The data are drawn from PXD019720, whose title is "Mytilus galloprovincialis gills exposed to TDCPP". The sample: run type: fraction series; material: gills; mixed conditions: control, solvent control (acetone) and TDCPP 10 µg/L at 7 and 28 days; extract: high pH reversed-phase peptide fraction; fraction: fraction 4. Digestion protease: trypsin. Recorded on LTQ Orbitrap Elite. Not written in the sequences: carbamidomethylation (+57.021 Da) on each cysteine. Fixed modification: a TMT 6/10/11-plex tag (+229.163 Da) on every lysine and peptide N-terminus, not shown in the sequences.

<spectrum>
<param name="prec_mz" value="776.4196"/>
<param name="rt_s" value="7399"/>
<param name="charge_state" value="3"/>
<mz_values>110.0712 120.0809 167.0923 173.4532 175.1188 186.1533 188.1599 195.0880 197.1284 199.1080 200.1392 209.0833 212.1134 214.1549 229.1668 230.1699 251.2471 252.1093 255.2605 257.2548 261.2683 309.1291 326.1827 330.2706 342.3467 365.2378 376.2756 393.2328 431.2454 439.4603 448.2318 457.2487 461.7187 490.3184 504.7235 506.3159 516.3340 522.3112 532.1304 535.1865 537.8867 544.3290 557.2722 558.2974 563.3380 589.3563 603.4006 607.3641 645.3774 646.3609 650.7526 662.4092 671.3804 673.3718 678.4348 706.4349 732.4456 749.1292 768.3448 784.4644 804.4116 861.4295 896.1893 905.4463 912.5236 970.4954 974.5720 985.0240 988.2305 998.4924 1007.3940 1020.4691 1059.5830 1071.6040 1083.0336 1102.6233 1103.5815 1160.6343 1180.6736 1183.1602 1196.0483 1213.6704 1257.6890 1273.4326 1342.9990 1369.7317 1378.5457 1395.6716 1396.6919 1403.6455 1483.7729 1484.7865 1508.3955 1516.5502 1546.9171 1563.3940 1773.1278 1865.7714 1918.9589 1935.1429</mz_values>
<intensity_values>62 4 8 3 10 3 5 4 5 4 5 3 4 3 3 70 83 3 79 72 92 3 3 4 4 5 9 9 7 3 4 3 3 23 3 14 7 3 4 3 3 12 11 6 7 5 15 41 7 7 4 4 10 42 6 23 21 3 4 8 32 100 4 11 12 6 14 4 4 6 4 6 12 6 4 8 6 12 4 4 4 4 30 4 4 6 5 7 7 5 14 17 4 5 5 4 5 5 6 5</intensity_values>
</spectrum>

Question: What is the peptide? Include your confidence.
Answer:
  SNLEMGHNLQLEELNK (prob. 0.99)

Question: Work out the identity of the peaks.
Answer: imm(H) = 110.07 | cleaved tag = 230.17 | internal GHN = 309.13 | y1 = 376.28 | b2 = 431.25 | y2 = 490.32 | a3 = 516.33 | b3 = 544.33 | y3 = 603.40 | a4 = 645.38 | b4 = 673.37 | y4 = 732.45 | b5 = 804.41 | b6 = 861.43 | a7 = 970.50 | y6 = 974.57 | b7 = 998.49 | y7 = 1102.62
Likely also present: EKEPEPTFQILTNPAR [z=3] - y1 = 175.12 | y4 = 457.25 | y5 = 558.30 | y6 = 671.38 | y7 = 784.46 | y8 = 912.52 | b5 = 1071.60 | y10 = 1160.63 | y11 = 1257.69